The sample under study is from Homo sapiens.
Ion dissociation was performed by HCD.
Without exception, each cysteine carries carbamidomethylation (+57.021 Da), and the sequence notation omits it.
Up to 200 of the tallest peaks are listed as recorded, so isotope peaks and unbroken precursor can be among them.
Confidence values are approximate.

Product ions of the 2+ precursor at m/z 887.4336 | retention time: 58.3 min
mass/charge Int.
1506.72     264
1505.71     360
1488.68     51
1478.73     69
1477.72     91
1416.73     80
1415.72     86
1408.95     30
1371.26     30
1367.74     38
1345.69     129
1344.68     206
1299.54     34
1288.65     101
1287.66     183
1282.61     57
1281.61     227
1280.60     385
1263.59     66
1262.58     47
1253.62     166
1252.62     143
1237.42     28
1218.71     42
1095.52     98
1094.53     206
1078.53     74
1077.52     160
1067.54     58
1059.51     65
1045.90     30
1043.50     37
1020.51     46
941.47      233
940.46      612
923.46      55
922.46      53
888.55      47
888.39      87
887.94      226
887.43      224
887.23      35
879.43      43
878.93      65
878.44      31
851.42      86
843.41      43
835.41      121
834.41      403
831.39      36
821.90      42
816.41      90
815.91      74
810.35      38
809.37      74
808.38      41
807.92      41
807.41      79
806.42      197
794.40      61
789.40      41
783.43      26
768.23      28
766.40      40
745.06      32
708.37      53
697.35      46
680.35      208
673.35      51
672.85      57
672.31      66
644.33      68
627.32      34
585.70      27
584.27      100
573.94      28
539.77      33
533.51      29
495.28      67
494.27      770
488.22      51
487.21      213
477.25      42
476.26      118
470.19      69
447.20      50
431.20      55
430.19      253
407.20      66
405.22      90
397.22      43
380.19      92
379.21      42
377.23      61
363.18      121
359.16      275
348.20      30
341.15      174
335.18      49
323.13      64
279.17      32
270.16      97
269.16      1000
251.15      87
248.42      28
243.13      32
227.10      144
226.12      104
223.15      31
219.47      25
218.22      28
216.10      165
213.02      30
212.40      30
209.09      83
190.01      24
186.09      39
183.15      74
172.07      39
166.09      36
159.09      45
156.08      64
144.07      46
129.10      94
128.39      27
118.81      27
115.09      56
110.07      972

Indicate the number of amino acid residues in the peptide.
The peptide has 15 residues.

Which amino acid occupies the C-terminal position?
Leucine or isoleucine (L/I).

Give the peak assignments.
110.07,Imm-H
144.07,b1+
159.09,Imm-W
186.09,int NA
216.10,int TN
226.12,int PQ
227.10,b2-H2O+
251.15,y2-H2O+
269.16,y2+
270.16,y2+ 13C
341.15,b3-H2O+
359.16,b3+
363.18,int PQH
379.21,y3-H2O+
380.19,y3-NH3+
397.22,y3+
405.22,int GPLH
430.19,b4+
431.20,b4+ 13C
447.20,int PYW
470.19,b5-NH3+
476.26,y4-H2O+
477.25,y4-NH3+
487.21,b5+
488.22,b5+ 13C
494.27,y4+
495.28,y4+ 13C
584.27,b6+
644.33,y10++
672.31,int PYWPQ
672.85,y11++
673.35,y11++ 13C
680.35,y5+
697.35,b7+
708.37,y12++
794.40,int PLHPYW
806.42,a8+
807.41,a8+ 13C
809.37,int PYWPQH
815.91,y14++
816.41,y14++ 13C
834.41,b8+
835.41,b8+ 13C
843.41,y6+
878.44,prec-H2O++
878.93,prec-NH3++
879.43,prec-NH3++ 13C
887.43,prec++
887.94,prec++ 13C
940.46,y7+
941.47,y7+ 13C
1077.52,y8+
1078.53,y8+ 13C
1094.53,b10+
1095.52,b10+ 13C
1262.58,b11-H2O+
1263.59,b11-H2O+ 13C
1280.60,b11+
1281.61,b11+ 13C
1282.61,b11+ 13C2
1287.66,y10+
1288.65,y10+ 13C
1344.68,y11+
1345.69,y11+ 13C
1415.72,y12+
1416.73,y12+ 13C
1477.72,a13+
1478.73,a13+ 13C
1488.68,b13-NH3+
1505.71,b13+
1506.72,b13+ 13C

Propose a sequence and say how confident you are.
[+42.0106]-TTNAGPLHPYWPQHL, probability 90%

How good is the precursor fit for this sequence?
The mass error is -6.1 ppm, as the calculated m/z is 887.4390.